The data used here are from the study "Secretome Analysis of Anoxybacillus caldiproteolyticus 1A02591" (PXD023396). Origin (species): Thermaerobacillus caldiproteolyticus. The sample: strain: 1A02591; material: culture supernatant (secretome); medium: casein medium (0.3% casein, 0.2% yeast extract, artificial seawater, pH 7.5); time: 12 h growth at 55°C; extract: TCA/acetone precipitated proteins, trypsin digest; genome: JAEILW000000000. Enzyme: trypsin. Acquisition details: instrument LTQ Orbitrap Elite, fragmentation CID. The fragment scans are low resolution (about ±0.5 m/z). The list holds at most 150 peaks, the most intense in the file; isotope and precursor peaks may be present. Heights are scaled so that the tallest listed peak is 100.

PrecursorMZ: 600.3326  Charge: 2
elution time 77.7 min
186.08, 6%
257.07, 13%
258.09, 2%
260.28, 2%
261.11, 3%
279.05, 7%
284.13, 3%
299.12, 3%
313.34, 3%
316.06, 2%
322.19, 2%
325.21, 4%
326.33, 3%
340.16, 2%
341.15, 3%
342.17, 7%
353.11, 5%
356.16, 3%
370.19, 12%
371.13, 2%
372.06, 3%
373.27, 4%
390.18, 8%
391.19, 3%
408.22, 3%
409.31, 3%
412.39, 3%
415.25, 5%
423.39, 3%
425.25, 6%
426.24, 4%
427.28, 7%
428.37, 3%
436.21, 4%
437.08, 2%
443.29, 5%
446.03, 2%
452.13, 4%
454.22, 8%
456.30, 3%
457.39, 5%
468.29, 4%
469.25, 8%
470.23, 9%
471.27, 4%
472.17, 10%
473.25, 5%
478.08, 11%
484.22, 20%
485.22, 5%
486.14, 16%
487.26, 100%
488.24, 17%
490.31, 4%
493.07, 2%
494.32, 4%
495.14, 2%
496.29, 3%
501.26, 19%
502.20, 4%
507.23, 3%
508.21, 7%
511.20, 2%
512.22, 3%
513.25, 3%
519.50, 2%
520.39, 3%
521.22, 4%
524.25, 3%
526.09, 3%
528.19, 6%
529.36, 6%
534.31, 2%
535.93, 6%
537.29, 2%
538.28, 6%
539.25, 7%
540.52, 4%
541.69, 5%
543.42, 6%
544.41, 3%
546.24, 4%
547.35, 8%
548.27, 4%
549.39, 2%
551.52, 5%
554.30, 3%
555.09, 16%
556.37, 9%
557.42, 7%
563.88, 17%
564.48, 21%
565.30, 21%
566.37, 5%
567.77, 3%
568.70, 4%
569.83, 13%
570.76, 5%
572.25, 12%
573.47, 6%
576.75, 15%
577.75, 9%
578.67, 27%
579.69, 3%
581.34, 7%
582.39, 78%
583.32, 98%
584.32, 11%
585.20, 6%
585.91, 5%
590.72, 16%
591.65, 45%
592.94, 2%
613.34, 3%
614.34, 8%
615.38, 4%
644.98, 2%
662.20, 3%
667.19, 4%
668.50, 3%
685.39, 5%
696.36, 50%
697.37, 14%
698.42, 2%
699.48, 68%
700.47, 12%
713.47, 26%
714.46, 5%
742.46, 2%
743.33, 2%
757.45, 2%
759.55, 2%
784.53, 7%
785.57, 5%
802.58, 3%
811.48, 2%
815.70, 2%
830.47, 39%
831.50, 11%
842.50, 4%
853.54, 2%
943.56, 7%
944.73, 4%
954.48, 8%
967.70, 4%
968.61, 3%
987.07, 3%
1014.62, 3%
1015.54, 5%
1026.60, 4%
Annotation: 390.18 (y4), 487.26 (y5 +P), 699.48 (y7 +VL), 830.47 (y8 +M), 943.56 (y9 +L), 1014.62 (y10 +A), 186.08 (b2 +AN), 257.07 (b3 +A), 370.19 (b4 +L), 501.26 (b5 +M), 713.47 (b7 +VL), 470.23 (y5-NH3), 484.22 (b5-NH3), 696.36 (b7-NH3), 582.39 (b6-H2O or y6-H2O), 583.32 (b6-NH3 or y6-NH3), 591.65 (p-H2O++), 371.13 (b4 13C), 391.19 (y4 13C), 485.22 (b5-NH3 13C), 488.24 (y5 13C), 502.20 (b5 13C), 697.37 (b7-NH3 13C), 700.47 (y7 13C), 714.46 (b7 13C), 831.50 (y8 13C), 944.73 (y9 13C)
Best match: ANALMVLPGGTR [99%]
Modified residues: none | Share of listed intensity explained: 51% | Observed mass: 1198.651 Da | Stretches of unproven order: A1-N2, V6-L7, G9-R12